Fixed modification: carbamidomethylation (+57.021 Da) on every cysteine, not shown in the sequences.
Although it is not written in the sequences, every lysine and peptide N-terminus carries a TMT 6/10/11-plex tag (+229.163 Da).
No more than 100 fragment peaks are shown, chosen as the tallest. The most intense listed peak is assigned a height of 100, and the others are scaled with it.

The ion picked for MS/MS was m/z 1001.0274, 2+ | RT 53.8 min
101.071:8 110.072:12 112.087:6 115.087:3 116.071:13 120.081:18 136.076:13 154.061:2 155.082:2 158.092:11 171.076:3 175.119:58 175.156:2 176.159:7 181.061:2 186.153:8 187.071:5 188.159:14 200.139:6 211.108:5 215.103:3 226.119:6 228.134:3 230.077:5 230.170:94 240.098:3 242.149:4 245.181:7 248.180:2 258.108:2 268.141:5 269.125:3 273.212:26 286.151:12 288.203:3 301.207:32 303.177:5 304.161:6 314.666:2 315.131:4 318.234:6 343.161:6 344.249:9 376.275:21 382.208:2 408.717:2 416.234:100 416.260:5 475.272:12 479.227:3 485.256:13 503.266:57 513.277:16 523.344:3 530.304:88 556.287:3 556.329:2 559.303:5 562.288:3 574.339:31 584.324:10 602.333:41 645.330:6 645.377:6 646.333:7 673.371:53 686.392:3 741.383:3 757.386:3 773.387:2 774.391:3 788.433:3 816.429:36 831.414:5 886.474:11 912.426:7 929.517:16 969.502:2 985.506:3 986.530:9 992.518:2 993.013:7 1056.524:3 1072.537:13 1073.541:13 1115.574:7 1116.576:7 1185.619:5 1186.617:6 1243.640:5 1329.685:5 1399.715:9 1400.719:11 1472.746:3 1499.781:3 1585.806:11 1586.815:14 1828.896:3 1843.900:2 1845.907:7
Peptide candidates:
1. ADTVAELGEQIDNLQR 99%
Mods: only the fixed ones | Monoisotopic mass: 2000.0377 Da | Precursor error: +1.3 ppm | Protein match: Myosin, heavy polypeptide 13, skeletal muscle (Myh13, B1AR69) | Residues: 1201-1216 | Species: Mus musculus | Neutral mass: 2000.040 Da
Annotation: 101.071 imm Q, 112.087 imm R-NH3, 158.092 y1-NH3, 175.119 y1, 187.071 int(GE), 200.139 int(NL-CO), 228.134 int(NL), 230.077 int(DN), 230.170 whole tag, 240.098 int(EQ-H2O), 242.149 int(QI), 258.108 int(EQ), 273.212 a1, 286.151 y2-NH3, 301.207 b1, 303.177 y2, 315.131 int(GEQ), 343.161 int(IDN), 416.234 b2, 416.260 y3, 513.277 y4-NH3, 530.304 y4, 645.330 y5, 741.383 y6-NH3, 788.433 a6, 816.429 b6, 886.474 y7, 929.517 b7, 986.530 b8, 992.518 parent-NH3(2+), 1072.537 y9, 1073.541 y9 isotope, 1115.574 b9, 1116.576 b9 isotope, 1185.619 y10, 1186.617 y10 isotope, 1243.640 b10

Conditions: The analysed material came from Mus musculus. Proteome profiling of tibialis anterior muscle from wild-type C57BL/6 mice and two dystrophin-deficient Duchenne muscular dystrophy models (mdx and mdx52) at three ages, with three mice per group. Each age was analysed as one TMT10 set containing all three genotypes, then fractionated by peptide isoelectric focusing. Protease: trypsin. Fragmentation: HCD; instrument: Q Exactive.